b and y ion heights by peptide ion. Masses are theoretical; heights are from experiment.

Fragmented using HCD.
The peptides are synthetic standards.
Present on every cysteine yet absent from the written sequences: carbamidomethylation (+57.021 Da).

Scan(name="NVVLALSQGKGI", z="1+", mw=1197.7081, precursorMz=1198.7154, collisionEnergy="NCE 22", peaks=[(313.187,170,"b3+"),(497.308,650,"b5+"),(502.298,270,"y5+"),(589.330,840,"y6+"),(610.392,700,"b6+"),(697.424,350,"b7+"),(702.414,330,"y7+"),(773.452,360,"y8+"),(825.483,330,"b8+"),(882.504,650,"b9+"),(886.536,260,"y9+"),(985.604,290,"y10+"),(1010.599,1000,"b10+"),(1067.621,640,"b11+")])

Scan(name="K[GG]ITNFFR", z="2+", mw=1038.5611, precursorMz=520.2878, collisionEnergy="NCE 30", peaks=[(175.119,80,"y1+"),(322.187,70,"y2+"),(356.229,90,"b2+"),(457.277,30,"b3+"),(469.256,90,"y3+"),(583.299,120,"y4+"),(684.346,1000,"y5+"),(718.388,10,"b5+"),(797.430,200,"y6+")])

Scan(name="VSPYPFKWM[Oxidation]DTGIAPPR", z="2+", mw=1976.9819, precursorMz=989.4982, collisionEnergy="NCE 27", peaks=[(175.119,52,"y1+"),(272.172,34,"y2+"),(284.160,52,"b3+"),(369.224,396,"y3+"),(440.262,138,"y4+"),(447.224,52,"b4+"),(544.277,34,"b5+"),(610.367,69,"y6+"),(644.329,52,"y11++"),(684.818,34,"b11++"),(691.345,52,"b6+"),(711.415,379,"y7+"),(766.390,948,"y13++"),(819.440,69,"b7+"),(826.442,86,"y8+"),(847.922,69,"y14++"),(896.448,1000,"y15++"),(939.964,276,"y16++"),(973.477,103,"y9+"),(1005.519,34,"b8+"),(1159.556,379,"y10+"),(1267.582,103,"b10+"),(1287.651,52,"y11+"),(1434.720,34,"y12+"),(1531.773,293,"y13+"),(1609.772,86,"b14+")])

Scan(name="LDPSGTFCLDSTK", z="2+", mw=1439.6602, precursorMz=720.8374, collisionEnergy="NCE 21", peaks=[(229.118,30,"b2+"),(606.782,1000,"y11++"),(664.295,40,"y12++"),(870.403,10,"y7+"),(1028.472,20,"y9+"),(1115.504,10,"y10+"),(1212.557,30,"y11+")])

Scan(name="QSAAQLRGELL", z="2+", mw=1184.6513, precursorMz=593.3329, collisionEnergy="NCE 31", peaks=[(132.102,530,"y1+"),(216.098,440,"b2+"),(245.186,360,"y2+"),(527.786,240,"b10++"),(587.351,340,"y5+"),(700.435,470,"y6+"),(828.494,760,"y7+"),(899.531,910,"y8+"),(941.480,210,"b9+"),(970.568,1000,"y9+"),(1057.600,510,"y10+")])

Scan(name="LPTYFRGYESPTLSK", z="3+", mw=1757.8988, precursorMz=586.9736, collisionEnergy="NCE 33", peaks=[(147.113,200,"y1+"),(211.144,100,"b2+"),(234.145,390,"y2+"),(273.168,20,"y5++"),(312.192,20,"b3+"),(347.229,120,"y3+"),(448.277,20,"y4+"),(545.329,120,"y5+"),(569.299,10,"y10++"),(632.361,90,"y6+"),(642.833,150,"y11++"),(706.846,10,"b12++"),(724.364,560,"y12++"),(761.404,20,"y7+"),(774.888,1000,"y13++"),(823.415,490,"y14++"),(981.489,60,"y9+"),(1214.584,20,"b10+"),(1412.684,40,"b12+")])

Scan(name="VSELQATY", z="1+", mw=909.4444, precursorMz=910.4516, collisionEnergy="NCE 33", peaks=[(182.081,136,"y1+"),(187.108,288,"b2+"),(283.129,364,"y2+"),(316.150,1000,"b3+"),(354.166,76,"y3+"),(429.234,530,"b4+"),(482.225,45,"y4+"),(557.293,227,"b5+"),(595.309,30,"y5+"),(628.330,242,"b6+"),(729.378,61,"b7+")])

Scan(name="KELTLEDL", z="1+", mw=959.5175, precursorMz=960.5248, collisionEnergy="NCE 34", peaks=[(132.102,120,"y1+"),(247.129,150,"y2+"),(258.145,620,"b2+"),(371.229,1000,"b3+"),(376.171,130,"y3+"),(472.277,690,"b4+"),(489.255,80,"y4+"),(585.361,670,"b5+"),(590.303,70,"y5+"),(703.387,40,"y6+"),(714.403,530,"b6+"),(829.430,640,"b7+")])

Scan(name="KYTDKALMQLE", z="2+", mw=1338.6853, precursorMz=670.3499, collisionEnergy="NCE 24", peaks=[(148.060,140,"y1+"),(261.145,380,"y2+"),(292.166,150,"b2+"),(389.203,110,"y3+"),(476.252,40,"b8++"),(508.240,140,"b4+"),(520.244,90,"y4+"),(540.281,460,"b9++"),(596.823,1000,"b10++"),(636.335,110,"b5+"),(704.365,40,"y6+"),(707.372,60,"b6+"),(820.456,240,"b7+"),(832.460,100,"y7+"),(947.487,60,"y8+"),(951.497,270,"b8+"),(1048.534,290,"y9+"),(1079.555,290,"b9+"),(1192.639,50,"b10+"),(1211.598,180,"y10+")])

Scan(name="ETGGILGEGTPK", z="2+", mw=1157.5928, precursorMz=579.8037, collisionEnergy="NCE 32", peaks=[(147.113,90,"y1+"),(231.098,130,"b2+"),(244.166,990,"y2+"),(288.119,20,"b3+"),(345.140,130,"b4+"),(345.213,70,"y3+"),(402.235,160,"y4+"),(458.225,110,"b5+"),(531.277,90,"y5+"),(571.309,40,"b6+"),(588.299,1000,"y6+"),(701.383,970,"y7+"),(814.467,90,"y8+"),(871.488,80,"y9+"),(928.510,360,"y10+"),(1029.557,30,"y11+")])

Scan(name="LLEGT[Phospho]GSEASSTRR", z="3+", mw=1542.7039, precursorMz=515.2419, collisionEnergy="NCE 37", peaks=[(175.119,630,"y1+"),(227.175,510,"b2+"),(303.670,50,"y5++"),(339.188,340,"y6++"),(403.709,200,"y7++"),(447.225,190,"y8++"),(475.736,1000,"y9++"),(519.300,90,"y4+"),(606.332,140,"y5+"),(677.369,130,"y6+")])

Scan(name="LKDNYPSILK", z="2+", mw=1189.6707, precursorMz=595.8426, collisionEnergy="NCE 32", peaks=[(147.113,270,"y1+"),(242.186,230,"b2+"),(260.197,250,"y2+"),(357.213,100,"b3+"),(373.281,50,"y3+"),(460.313,40,"y4+"),(471.256,20,"b4+"),(539.301,670,"y9++"),(557.366,560,"y5+"),(634.320,70,"b5+"),(720.429,150,"y6+"),(818.404,120,"b7+"),(834.472,210,"y7+"),(931.488,180,"b8+"),(949.499,1000,"y8+"),(1044.572,50,"b9+"),(1077.594,60,"y9+")])

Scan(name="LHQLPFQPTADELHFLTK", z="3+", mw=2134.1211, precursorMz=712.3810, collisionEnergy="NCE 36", peaks=[(147.113,70,"y1+"),(248.160,130,"y2+"),(251.150,870,"b2+"),(295.176,130,"b5++"),(361.245,100,"y3+"),(368.711,40,"b6++"),(379.209,1000,"b3+"),(432.740,30,"b7++"),(492.293,670,"b4+"),(508.313,150,"y4+"),(587.809,30,"y10++"),(589.346,130,"b5+"),(636.335,70,"y11++"),(645.372,230,"y5+"),(736.414,200,"b6+"),(758.456,80,"y6+"),(864.473,100,"b7+"),(887.499,100,"y7+"),(1002.525,90,"y8+"),(1073.563,140,"y9+"),(1174.610,140,"y10+"),(1271.663,380,"y11+")])

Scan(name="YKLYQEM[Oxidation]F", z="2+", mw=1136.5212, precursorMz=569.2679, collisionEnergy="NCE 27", peaks=[(166.086,870,"y1+"),(292.166,1000,"b2+"),(313.122,690,"y2+"),(405.250,500,"b3+"),(413.211,290,"b6++"),(442.164,360,"y3+"),(486.728,270,"b7++"),(568.313,370,"b4+"),(570.223,320,"y4+"),(696.372,300,"b5+"),(733.286,190,"y5+"),(825.414,680,"b6+"),(846.370,410,"y6+"),(972.450,610,"b7+"),(974.465,240,"y7+")])